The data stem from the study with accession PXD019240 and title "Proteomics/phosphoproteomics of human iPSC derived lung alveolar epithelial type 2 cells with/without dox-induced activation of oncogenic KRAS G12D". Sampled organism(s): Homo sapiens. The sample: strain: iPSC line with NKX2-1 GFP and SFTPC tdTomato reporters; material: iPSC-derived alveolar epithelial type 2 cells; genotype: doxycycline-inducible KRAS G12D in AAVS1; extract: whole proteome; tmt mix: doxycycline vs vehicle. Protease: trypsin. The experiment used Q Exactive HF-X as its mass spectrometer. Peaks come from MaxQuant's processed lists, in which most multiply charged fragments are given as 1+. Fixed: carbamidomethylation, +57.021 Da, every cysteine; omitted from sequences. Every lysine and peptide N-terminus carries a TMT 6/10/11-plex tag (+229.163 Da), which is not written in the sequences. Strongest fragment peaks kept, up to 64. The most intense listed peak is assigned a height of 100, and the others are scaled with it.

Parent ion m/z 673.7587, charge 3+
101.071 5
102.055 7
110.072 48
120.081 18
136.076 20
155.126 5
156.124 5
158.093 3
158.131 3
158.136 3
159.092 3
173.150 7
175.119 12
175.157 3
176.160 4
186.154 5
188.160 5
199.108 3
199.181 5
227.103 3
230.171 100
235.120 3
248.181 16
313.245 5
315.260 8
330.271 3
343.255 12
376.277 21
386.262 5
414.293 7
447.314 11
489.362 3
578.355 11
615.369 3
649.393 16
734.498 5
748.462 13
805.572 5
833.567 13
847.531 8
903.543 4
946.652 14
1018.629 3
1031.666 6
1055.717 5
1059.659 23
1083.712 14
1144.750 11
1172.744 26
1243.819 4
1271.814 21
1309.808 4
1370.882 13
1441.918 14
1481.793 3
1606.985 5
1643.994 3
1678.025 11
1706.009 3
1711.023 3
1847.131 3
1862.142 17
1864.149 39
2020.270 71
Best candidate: IASNSKIVVAMAK, probability 0.99
Mods: only the fixed ones | Elemental formula: C82[13C]12H166N19[15N]3O23S | Explained intensity: 44% | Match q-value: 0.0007 | From protein: Enoyl-CoA hydratase, mitochondrial (ECHS1, P30084) | Location: 229-241 | Taxon: Homo sapiens | Observed mass: 2018.254 Da
Ion assignments: 376.277 (y1); 447.314 (y2); 578.355 (y3); 649.393 (y4); 748.462 (y5); 847.531 (y6); 343.255 (b1); 414.293 (b2); 615.369 (b4); 1059.659 (b6); 1172.744 (b7); 1271.814 (b8); 1370.882 (b9); 1441.918 (b10); 1643.994 (b12); 315.260 (a1); 1031.666 (a6); 1144.750 (a7); 1243.819 (a8); 230.171 (tag ion)